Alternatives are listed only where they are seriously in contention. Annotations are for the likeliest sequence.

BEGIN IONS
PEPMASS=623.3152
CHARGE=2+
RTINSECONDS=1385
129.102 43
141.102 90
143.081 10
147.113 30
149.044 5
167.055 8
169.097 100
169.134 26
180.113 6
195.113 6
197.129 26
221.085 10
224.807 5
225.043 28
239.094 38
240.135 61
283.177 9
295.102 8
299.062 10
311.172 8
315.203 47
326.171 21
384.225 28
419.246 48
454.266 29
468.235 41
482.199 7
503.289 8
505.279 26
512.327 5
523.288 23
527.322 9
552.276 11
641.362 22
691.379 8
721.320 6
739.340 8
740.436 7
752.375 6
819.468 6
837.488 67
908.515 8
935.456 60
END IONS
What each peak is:
169.097	internal-AP
141.102	internal-AP-CO
837.488	y8-H3PO4
240.135	b3
935.456	y8
419.246	y8-H3PO4²⁺
315.203	y3
129.102	y1-H2O
468.235	y8²⁺
147.113	y1
454.266	internal-PVEK
384.225	y4-H3PO4
197.129	internal-PV
169.134	internal-PV-CO
641.362	y6-H3PO4
326.171	internal-PVE
552.276	y10²⁺
143.081	b2
283.177	a4
739.340	y6
503.289	y10-H3PO4²⁺
908.515	y9-H3PO4
311.172	b4
740.436	y7-H3PO4
482.199	y4
721.320	y6-H2O
512.327	y5-H3PO4
Call: AAPAPVEKS[Phospho]PAK
Est. probability: 99%
Elemental formula: C52H89N14O19P | Mass error: -0.6 ppm | Backbone bonds with an ion: 7 of 11 | Observed mass: 1244.616 Da | Cleavage: one end was not made by the enzyme | Order not shown by the fragments: P5-V6, E7-K8, P10-A11

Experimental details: Biological source: Mus musculus. Sample conditions: material: CD11b+ myeloid bone marrow cells; genotype: Ptpn11 D61G heterozygous; time: 2 h; medium: serum-free medium; extract: TiO2-enriched phosphopeptides. The peptides result from digestion with trypsin. Acquisition instrument: Q Exactive.